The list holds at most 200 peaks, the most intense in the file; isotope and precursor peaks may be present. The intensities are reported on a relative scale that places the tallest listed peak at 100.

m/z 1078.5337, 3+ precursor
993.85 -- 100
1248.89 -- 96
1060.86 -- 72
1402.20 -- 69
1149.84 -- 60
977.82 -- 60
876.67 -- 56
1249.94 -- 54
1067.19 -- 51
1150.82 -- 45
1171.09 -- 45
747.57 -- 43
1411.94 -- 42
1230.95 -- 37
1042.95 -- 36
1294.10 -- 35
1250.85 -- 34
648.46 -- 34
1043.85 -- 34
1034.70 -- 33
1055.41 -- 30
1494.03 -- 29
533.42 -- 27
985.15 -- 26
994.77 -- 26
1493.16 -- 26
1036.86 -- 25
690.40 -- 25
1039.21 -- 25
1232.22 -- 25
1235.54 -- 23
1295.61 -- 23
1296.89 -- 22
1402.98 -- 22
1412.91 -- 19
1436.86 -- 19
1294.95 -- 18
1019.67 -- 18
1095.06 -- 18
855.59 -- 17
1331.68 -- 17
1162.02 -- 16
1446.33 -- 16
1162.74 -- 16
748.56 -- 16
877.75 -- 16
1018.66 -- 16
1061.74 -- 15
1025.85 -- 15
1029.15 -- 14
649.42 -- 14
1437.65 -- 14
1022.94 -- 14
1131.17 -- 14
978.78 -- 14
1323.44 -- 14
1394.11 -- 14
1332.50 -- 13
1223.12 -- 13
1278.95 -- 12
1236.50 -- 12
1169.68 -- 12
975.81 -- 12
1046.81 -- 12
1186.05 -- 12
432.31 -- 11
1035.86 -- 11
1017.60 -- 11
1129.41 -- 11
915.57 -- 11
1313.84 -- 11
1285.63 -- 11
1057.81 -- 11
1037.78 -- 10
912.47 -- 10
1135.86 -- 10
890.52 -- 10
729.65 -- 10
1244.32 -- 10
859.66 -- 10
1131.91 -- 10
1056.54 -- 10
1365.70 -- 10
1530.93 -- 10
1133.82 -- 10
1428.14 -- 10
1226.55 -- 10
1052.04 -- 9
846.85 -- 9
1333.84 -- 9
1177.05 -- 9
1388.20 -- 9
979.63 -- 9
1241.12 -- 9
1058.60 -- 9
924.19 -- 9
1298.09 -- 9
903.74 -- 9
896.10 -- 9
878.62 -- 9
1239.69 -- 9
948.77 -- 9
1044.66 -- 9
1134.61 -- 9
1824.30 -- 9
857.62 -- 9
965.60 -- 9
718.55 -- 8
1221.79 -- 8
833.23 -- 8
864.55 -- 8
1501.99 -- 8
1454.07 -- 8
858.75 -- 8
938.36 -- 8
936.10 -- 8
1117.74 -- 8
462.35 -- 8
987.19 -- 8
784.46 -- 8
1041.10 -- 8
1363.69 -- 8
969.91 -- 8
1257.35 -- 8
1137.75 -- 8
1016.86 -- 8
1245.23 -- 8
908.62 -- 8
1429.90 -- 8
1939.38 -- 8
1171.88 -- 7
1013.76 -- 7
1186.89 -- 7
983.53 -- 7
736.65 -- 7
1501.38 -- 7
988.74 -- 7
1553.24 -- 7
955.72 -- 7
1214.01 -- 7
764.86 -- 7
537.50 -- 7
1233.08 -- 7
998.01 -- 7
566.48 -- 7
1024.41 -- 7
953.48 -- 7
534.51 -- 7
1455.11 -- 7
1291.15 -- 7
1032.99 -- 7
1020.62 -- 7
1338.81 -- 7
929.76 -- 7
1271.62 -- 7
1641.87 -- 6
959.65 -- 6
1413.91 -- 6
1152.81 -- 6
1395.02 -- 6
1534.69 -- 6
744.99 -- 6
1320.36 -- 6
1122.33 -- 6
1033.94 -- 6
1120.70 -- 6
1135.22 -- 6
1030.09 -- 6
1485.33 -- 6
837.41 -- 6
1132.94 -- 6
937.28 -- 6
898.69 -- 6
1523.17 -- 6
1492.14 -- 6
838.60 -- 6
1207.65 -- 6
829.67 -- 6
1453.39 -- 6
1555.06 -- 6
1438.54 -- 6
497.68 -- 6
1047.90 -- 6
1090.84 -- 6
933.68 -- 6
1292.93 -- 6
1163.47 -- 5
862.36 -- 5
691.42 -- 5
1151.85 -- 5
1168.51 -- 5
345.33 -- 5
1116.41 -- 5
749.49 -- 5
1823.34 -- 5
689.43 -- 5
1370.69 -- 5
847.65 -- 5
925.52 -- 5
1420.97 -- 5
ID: LTGSTLYQTALVDQW[Dioxidation]IDFATTEVDTSLGR
Match probability: 40%
Also possible: -
Neutral mass: 3232.579 Da
Explained peaks: 345.33 [y3], 533.42 [y5], 534.51 [y5 isotope], 648.46 [y6], 649.42 [y6 isotope], 718.55 [b7-H2O], 729.65 [y7-H2O], 736.65 [b7], 747.57 [y7], 748.56 [y7 isotope], 855.59 [b15^2], 859.66 [y8-NH3], 864.55 [b8], 876.67 [y8], 877.75 [y8 isotope], 936.10 [y16^2], 959.65 [y9-H2O], 965.60 [b9], 977.82 [y9], 978.78 [y9 isotope], 993.85 [y17^2], 1018.66 [b10-H2O], 1019.67 [b10-NH3], 1020.62 [b10-NH3 isotope], 1036.86 [b10], 1037.78 [b10 isotope], 1042.95 [y18^2 or b18^2], 1129.41 [b20^2], 1135.22 [y20^2], 1149.84 [y11 or b11], 1186.05 [y21^2], 1230.95 [b12-H2O], 1235.54 [b22-H2O^2], 1244.32 [b22^2], 1248.89 [b12], 1294.10 [b23^2], 1296.89 [y12], 1411.94 [y13], 1412.91 [y13 isotope], 1492.14 [b14], 1493.16 [b27-H2O^2]

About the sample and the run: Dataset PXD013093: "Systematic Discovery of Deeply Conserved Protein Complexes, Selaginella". The material is from Selaginella moellendorffii. Sample details: run type: fraction series; material: green tissue; extract: native protein extract, size exclusion chromatography; fraction: SEC fraction 12. Enzymatic digestion was performed using trypsin. Mass spectrometer used: Orbitrap Fusion Lumos. MS2 resolution: low (0.5 m/z tolerance).